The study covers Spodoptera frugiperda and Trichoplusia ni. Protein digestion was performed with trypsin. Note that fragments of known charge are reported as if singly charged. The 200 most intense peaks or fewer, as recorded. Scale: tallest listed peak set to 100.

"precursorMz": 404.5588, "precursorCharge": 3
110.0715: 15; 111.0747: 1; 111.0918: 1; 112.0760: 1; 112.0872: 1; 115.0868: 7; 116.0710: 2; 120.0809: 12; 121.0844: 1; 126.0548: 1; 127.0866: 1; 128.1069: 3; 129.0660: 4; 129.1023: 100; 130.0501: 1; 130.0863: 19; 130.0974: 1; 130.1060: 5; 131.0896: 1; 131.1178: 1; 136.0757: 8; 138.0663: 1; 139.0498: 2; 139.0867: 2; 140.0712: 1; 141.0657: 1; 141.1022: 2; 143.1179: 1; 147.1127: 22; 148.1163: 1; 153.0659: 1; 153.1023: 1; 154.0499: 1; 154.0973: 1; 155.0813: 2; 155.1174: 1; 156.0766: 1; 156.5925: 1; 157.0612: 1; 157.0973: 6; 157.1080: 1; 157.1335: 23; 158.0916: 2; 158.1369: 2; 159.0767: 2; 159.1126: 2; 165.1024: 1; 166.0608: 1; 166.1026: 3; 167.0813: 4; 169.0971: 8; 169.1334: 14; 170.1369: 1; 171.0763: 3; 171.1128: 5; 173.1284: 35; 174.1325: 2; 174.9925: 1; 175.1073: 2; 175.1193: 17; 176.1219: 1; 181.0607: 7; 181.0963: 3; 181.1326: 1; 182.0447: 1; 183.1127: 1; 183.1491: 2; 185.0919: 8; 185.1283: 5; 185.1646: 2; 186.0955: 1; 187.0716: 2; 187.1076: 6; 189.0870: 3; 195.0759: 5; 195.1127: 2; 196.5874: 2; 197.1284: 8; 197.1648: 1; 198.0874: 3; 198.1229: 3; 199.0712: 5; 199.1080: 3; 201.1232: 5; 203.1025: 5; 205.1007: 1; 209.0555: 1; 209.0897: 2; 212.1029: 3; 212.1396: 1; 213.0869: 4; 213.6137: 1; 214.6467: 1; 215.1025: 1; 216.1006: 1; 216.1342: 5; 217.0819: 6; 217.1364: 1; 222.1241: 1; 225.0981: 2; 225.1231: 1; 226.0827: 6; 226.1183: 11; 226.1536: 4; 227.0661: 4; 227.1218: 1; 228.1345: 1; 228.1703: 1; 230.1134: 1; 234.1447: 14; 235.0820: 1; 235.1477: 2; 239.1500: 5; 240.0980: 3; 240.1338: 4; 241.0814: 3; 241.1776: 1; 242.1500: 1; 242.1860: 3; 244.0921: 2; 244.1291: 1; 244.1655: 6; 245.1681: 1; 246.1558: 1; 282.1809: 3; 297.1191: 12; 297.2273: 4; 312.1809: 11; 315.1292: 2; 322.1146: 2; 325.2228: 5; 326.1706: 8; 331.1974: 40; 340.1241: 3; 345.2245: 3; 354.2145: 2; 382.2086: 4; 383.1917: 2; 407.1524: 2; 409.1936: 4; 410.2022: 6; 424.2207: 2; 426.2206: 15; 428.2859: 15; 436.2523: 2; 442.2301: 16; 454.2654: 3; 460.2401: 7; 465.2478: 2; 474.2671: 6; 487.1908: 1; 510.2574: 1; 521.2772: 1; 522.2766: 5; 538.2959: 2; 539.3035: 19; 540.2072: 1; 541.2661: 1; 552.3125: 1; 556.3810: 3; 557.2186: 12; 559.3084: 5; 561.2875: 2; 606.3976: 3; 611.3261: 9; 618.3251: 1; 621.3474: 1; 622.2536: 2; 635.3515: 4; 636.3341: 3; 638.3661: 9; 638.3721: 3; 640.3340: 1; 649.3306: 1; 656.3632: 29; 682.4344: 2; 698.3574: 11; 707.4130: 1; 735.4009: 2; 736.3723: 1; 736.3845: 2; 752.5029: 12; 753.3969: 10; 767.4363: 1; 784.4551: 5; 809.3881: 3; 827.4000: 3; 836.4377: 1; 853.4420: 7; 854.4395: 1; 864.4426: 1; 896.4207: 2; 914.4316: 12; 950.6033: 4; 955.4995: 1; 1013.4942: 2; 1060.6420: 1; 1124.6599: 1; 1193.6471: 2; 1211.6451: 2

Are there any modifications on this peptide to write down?
No modification to report.

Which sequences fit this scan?
QDALKPVEPSK, probability 99%

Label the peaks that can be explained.
129.1023 y1-H2O; 130.0863 y1-NH3; 131.0896 y1-NH3 iso1; 147.1127 y1; 148.1163 y1 iso1; 157.0973 y3-H2O 2+; 166.1026 y3 2+; 216.1006 a2; 216.1342 y2-H2O; 217.1364 y2-H2O iso1; 226.0827 b2-H2O; 227.0661 b2-NH3; 234.1447 y2; 235.1477 y2 iso1; 244.0921 b2; 297.1191 b3-H2O; 315.1292 b3; 325.2228 internal-KPV; 326.1706 internal-PVE; 331.1974 y3; 410.2022 b4-H2O; 442.2301 y4-H2O; 454.2654 internal-KPVE; 460.2401 y4; 510.2574 internal-PVEPS; 538.2959 b5-H2O; 559.3084 y5; 635.3515 b6-H2O; 636.3341 b6-NH3; 656.3632 y6; 735.4009 b7-NH3; 767.4363 y7-NH3; 784.4551 y7; 864.4426 b8-NH3

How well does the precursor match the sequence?
Computed m/z 404.5592, giving -1.0 ppm error.

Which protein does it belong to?
Uncharacterized protein CG7065 isoform X1 (LOC118262423, A0A9R0CUE5, Spodoptera frugiperda), residues 848 to 858.